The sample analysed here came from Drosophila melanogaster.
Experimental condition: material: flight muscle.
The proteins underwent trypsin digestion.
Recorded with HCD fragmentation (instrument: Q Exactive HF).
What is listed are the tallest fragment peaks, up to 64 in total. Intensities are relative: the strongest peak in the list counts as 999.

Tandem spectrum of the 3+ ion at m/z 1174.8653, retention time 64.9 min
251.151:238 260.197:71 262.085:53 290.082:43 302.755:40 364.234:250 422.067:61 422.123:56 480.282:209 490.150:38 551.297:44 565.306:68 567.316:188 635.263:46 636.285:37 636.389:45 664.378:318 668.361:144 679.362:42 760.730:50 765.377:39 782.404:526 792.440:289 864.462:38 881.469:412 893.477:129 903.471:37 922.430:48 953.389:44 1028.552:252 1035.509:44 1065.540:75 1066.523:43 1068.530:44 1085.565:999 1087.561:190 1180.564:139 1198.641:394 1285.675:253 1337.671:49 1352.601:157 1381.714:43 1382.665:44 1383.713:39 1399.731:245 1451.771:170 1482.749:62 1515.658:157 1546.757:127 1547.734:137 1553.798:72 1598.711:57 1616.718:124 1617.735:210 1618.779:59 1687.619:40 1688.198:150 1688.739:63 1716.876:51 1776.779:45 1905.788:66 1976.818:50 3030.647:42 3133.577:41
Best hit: LHISNVQTGDDGDYTC(cam)EAM(ox)NSLGFVNTSGYLK [99%]
Formula: C149H228N40O55S2 | Precursor mass error: +0.7 ppm | Matched intensity: 80% | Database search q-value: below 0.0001 | Protein match: Bent, isoform F (bt, D1YSG0) | Residues: 7312-7343 | Organism: Drosophila melanogaster | Neutral mass: 3521.574 Da
Assignments:
260.20	y2
480.28	y4
567.32	y5
668.36	y6
782.40	y7
881.47	y8
1028.55	y9
1085.57	y10
1198.64	y11
1285.68	y12
1399.73	y13
1546.76	y14
251.15	b2
364.23	b3
565.31	b5
664.38	b6
792.44	b7
893.48	b8
1065.54	b10
1180.56	b11
1352.60	b13
1515.66	b14
1616.72	b15
1776.78	b16
1905.79	b17
953.39	b17++
1976.82	b18
1688.74	b31++
765.38	y7-NH3
864.46	y8-NH3
1068.53	y10-NH3
1381.71	y13-H2O
1482.75	y14-CH4SO
1553.80	y15-CH4SO
1598.71	b15-H2O
262.09	int TC(cam)
290.08	int C(cam)E
1617.74	b15 M+1